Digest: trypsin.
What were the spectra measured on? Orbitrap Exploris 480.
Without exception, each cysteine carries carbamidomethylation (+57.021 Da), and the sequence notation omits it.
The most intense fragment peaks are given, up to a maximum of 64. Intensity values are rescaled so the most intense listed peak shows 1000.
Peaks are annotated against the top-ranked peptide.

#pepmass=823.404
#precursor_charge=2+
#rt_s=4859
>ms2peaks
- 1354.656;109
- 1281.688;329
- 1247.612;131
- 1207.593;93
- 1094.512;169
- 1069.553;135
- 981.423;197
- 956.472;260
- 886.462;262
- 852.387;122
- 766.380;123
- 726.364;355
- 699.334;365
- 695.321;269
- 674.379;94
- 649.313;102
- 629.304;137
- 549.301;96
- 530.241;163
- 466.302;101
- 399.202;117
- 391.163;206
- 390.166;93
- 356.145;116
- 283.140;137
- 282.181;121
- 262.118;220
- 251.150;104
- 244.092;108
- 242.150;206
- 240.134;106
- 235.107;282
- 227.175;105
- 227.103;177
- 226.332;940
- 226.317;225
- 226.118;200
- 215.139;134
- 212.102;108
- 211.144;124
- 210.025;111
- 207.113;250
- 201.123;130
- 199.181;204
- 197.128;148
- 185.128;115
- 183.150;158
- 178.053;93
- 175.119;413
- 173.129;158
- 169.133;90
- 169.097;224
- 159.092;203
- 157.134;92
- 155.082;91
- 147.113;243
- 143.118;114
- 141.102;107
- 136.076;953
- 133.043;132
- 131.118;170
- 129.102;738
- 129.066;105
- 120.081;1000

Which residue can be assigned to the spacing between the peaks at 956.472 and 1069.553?
The interval measures 113.081 and matches leucine or isoleucine (L/I), residue mass 113.084.

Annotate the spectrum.
| m/z | ion |
|---|---|
| 147.113 | y1 |
| 699.334 | y5 |
| 956.472 | y8 |
| 1069.553 | y9 |
| 262.118 | b2 |
| 391.163 | b3 |
| 1207.593 | b10 |
| 129.102 | y1-18 |
| 390.166 | int PYE |
| 120.081 | immonium F |
| 136.076 | immonium Y |
| 159.092 | immonium W |

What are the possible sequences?
FNEWLGSLPYEYK
Estimated probability: 90%

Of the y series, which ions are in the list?
y1, y5, y8 and y9.

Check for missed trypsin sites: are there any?
No, none.

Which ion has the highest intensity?
The ion observed at m/z 120.081 is immonium F. It represents the immonium ion of phenylalanine.